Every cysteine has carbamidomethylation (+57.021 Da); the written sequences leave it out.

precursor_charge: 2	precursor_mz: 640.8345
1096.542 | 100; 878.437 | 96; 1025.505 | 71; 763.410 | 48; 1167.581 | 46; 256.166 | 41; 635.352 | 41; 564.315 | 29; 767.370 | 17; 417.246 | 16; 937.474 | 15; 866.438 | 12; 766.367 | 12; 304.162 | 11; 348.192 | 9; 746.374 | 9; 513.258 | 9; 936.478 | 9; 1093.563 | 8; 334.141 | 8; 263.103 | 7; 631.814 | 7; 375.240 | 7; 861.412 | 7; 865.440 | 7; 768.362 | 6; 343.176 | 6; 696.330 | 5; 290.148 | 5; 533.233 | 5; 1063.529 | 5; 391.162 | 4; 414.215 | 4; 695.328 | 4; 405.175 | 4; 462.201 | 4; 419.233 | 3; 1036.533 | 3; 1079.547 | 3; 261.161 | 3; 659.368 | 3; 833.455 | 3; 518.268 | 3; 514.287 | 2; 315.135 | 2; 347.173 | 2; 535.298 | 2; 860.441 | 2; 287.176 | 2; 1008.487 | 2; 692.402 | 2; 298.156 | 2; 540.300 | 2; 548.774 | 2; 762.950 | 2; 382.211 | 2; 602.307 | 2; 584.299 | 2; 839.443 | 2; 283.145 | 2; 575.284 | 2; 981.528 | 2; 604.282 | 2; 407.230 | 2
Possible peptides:
1. IAAFDQAFLER (very high, 99%)
Explained intensity: 74%
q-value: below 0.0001
Taxon: Myxococcus xanthus
Observed mass: 1279.654 Da
Residues the ladder does not order: E10-R11
Fragment assignments: 304.16: y2 +ER, 417.25: y3 +L, 564.32: y4 +F, 635.35: y5 +A, 763.41: y6 +Q, 382.21: y6²⁺, 878.44: y7 +D, 1025.51: y8 +F, 513.26: y8²⁺, 1096.54: y9 +A, 548.77: y9²⁺, 1167.58: y10 +A, 584.30: y10²⁺, 256.17: b3 +IAA, 861.41: y7-NH3, 1008.49: y8-NH3, 575.28: y10-H2O²⁺, 261.16: internal FL, 263.10: internal FD, 290.15: internal AAF, 334.14: internal AFD, 347.17: internal QAF, 391.16: internal FDQ, 405.18: internal AAFD, 462.20: internal AFDQ
Another precursor seems to contribute: WGVAVACAFAAR (2+), giving 343.18: b3, 414.22: b4, 535.30: y5, 695.33: y6, 766.37: y7, 865.44: y8, 936.48: y9

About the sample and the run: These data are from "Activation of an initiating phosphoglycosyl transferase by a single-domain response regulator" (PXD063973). The analysed material came from Myxococcus xanthus DK 1622. Proteins were cut into peptides with trypsin. The instrument in this experiment was Orbitrap Exploris 480; ions were fragmented by HCD.